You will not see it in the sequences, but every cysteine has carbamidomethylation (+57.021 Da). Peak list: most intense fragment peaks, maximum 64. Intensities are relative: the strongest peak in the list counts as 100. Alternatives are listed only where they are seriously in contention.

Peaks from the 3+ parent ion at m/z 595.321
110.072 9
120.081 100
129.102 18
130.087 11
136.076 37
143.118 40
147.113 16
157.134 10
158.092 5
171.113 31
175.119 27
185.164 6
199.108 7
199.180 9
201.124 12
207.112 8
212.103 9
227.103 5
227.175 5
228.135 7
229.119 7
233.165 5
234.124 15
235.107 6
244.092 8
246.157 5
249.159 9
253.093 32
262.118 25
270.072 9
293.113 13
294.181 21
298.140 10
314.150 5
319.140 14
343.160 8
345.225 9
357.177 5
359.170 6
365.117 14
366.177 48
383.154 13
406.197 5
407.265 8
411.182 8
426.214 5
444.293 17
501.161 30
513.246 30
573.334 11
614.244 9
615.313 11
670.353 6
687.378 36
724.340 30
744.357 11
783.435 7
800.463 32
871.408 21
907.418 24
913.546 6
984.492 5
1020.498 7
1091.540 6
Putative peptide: DHIFPNFLLNEVVAR (very strong)
Modified residues: none; Measured neutral mass: 1782.941 Da; Order not shown by the fragments: D1-H2, P5-N6
Explained peaks: 120.081 [imm(F)], 366.177 [b3], 143.118 [int(VA-CO)], 687.378 [y6], 253.093 [b2], 800.463 [y7], 171.113 [int(VA)], 513.246 [b4], 724.340 [b6], 175.119 [y1], 262.118 [int(NF)], 871.408 [b7], 444.293 [y4], 234.124 [int(NF-CO)], 201.124 [int(EV-CO)], 573.334 [y5], 110.072 [imm(H)], 212.103 [int(PN)], 345.225 [y3], 199.180 [int(LL-CO)], 343.160 [int(NEV)], 244.092 [int(NE)], 229.119 [int(EV)], 228.135 [int(LN)], 783.435 [y7-NH3], 359.170 [int(FPN)], 670.353 [y6-NH3], 913.546 [y8], 246.157 [y2], 984.492 [b8], 357.177 [int(LNE)], 158.092 [y1-NH3], 227.175 [int(LL)]

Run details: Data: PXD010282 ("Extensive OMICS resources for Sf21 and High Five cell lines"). The study's record names Spodoptera frugiperda and Trichoplusia ni. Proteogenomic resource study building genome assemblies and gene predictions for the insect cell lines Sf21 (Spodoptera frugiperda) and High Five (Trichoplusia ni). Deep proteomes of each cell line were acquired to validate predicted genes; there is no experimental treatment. Sample details: strain: Sf21; material: cells; extract: tryptic peptides, high pH reversed-phase prefractionated; method: MaxQuant Andromeda peak list, HCD FTMS. Cleavage enzyme: trypsin. Fragment peaks have been charge-reduced to 1+ wherever their charge could be determined.